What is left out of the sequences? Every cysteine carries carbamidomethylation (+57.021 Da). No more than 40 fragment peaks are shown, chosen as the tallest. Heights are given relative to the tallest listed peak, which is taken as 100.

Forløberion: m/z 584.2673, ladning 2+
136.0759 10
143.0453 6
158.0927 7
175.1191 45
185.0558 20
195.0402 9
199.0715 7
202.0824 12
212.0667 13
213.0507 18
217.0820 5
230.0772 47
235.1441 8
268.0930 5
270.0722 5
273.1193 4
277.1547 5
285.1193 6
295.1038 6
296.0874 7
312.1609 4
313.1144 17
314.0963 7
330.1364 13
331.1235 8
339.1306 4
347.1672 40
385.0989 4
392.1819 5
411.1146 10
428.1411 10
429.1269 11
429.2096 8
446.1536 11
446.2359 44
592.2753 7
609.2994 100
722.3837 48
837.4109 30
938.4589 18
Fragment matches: y1 +R 175.1191, y3 +GD 347.1672, y4 +V 446.2359, y5 +Y 609.2994, y6 +I 722.3837, y7 +D 837.4109, y8 +T 938.4589, b2 +DN 230.0772, b3 +T 331.1235, b4 +D 446.1536, y1-17 158.0927, y2-17 273.1193, y4-17 429.2096, y5-17 592.2753, b2-18 212.0667, b2-17 213.0507, b3-18 313.1144, b3-17 314.0963, b4-18 428.1411, b4-17 429.1269, a2 202.0824, int(TD-18) 199.0715, int(TD) 217.0820, int(IY) 277.1547, int(DIY) 392.1819, immonium Y 136.0759
Best hit: DNTDIYVGDR
How sure: 99%
Mods: none; Theoretical neutral mass: 1166.5204 Da; Precursor error: -0.3 ppm; Matched intensity: 83%; Cleavages seen: 7 of 9; Neutral mass: 1166.520 Da; Stretches of unproven order: D1-N2, G8-D9

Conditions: Sample details: run type: standard. The peptide ions were fragmented by HCD. Sample: chemically synthesised peptides.